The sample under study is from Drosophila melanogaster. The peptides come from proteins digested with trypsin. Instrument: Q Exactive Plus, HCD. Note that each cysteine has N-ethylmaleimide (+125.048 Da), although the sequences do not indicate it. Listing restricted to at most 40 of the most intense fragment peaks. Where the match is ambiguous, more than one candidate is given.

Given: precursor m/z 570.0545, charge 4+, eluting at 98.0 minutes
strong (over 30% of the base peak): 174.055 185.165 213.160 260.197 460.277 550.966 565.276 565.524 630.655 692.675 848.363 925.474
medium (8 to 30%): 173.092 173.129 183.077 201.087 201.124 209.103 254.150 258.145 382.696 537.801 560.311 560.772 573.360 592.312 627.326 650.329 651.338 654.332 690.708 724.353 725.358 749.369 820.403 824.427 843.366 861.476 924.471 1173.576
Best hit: HATFGIHVIKPQQASGESLEK 90%
Modifications: none
Calculated mass: 2276.1913 Da
Error: -1.1 ppm
Intensity explained: 15%
Source protein: LD30416p (l(2)05287, Q95RG7)
Protein positions: 916-936
Species: Drosophila melanogaster
Order taken from the database: H1-A2, T3-I6, V8-I9, P11-Q13, S15-K21
Assignments: {"749.37": "y7", "820.40": "y8", "1173.58": "y11", "651.34": "y12^2", "550.97": "y15^3", "209.10": "b2", "627.33": "b6", "382.70": "b7^2", "258.15": "y2-H2O"}